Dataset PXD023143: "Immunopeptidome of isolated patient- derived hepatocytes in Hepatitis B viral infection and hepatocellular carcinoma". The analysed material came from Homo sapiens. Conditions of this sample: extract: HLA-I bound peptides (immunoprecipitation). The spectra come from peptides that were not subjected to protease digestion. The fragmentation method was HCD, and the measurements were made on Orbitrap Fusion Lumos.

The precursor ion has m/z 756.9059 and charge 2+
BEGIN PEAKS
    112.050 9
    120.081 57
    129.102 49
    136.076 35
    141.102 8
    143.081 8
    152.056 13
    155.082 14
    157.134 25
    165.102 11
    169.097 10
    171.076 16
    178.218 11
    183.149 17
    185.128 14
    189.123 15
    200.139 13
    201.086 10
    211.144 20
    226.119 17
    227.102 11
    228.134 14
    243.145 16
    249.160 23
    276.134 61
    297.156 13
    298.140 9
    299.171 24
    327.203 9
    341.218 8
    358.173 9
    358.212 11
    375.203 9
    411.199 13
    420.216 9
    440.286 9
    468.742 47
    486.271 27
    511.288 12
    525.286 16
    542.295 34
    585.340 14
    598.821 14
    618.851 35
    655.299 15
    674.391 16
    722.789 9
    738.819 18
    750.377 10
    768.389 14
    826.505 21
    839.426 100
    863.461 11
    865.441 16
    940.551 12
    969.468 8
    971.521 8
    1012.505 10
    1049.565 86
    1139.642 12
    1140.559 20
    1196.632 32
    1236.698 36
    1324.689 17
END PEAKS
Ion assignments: 189.123: y2; 674.391: y6; 971.521: y9; 185.128: b2; 299.171: b3; 542.295: b5; 768.389: b7; 839.426: b8; 420.216: b8^2; 468.742: b9^2; 1049.565: b10; 525.286: b10^2; 1196.632: b11; 598.821: b11^2; 1324.689: b12; 750.377: b7-H2O; 157.134: a2; 141.102: AP-CO internal; 169.097: AP internal; 183.149: PI-CO internal; 200.139: IN-CO internal; 201.086: EA internal; 211.144: PI internal; 227.102: PE internal; 228.134: IN internal; 243.145: NK internal; 276.134: FQ internal; 298.140: PEA internal; 358.173: NKD internal; 358.212: PIF internal; 375.203: FQV internal; 486.271: PIFQ internal; 585.340: PIFQV internal; 120.081: Imm-F
Peptide matches:
  AINKDPEAPIFQVA	99%
Modifications: none
Formula: C69H109N17O21
Explained intensity: 62%
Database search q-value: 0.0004
From protein: Electron transfer flavoprotein subunit alpha, mitochondrial (ETFA, P13804)
Measured neutral mass: 1511.797 Da
Order not fixed by the main ion series: A1-I2, K4-D5, P6-E7, V13-A14